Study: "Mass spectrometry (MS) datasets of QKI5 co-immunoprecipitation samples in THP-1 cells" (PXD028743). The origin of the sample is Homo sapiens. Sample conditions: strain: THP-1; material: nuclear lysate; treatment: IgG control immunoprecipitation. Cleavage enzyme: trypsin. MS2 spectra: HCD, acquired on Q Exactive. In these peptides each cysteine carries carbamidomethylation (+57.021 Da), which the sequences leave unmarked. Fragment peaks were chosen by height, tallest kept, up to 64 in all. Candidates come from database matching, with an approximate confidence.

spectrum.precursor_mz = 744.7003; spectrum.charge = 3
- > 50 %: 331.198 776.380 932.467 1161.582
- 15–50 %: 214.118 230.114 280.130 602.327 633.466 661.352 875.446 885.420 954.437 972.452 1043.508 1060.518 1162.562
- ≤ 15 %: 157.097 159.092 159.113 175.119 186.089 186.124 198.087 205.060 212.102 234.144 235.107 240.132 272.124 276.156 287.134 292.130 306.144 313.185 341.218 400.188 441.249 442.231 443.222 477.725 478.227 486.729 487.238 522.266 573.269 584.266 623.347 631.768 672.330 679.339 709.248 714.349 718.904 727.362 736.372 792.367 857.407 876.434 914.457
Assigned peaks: 157.097 = y(3)-H2O 2+ | 159.092 = immonium W | 186.089 = int(QG) | 186.124 = a(2) | 212.102 = int(TQ-H2O) | 214.118 = b(2) | 230.114 = int(TQ) | 234.144 = y(2) | 272.124 = int(GVD) | 287.134 = int(TQG) | 313.185 = y(3)-H2O | 331.198 = y(3) | 441.249 = y(4)-H2O | 442.231 = y(4)-NH3 | 477.725 = b(9)-H2O 2+ | 478.227 = b(9)-H2O 2+ isotope | 486.729 = b(9) 2+ | 661.352 = y(6) | 714.349 = b(6) | 776.380 = y(7) | 875.446 = y(8) | 885.420 = b(8) | 914.457 = y(9)-H2O | 932.467 = y(9) | 954.437 = b(9)-H2O | 972.452 = b(9) | 1043.508 = b(20) 2+ | 1060.518 = y(10) | 1161.582 = y(11)
ID: VNWKADGNSVTQGVDTTQPSK
Chance of being right: 99%
Elemental formula: C94H150N28O35
Monoisotopic mass: 2231.0818 Da
Mass error: -1.2 ppm
Matched intensity: 69%
Bond coverage: 13 of 20
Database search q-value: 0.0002
Precursor neutral mass: 2231.079 Da
Order not fixed by the main ion series: V1-N2, W3-D6, G7-N8, T16-Q18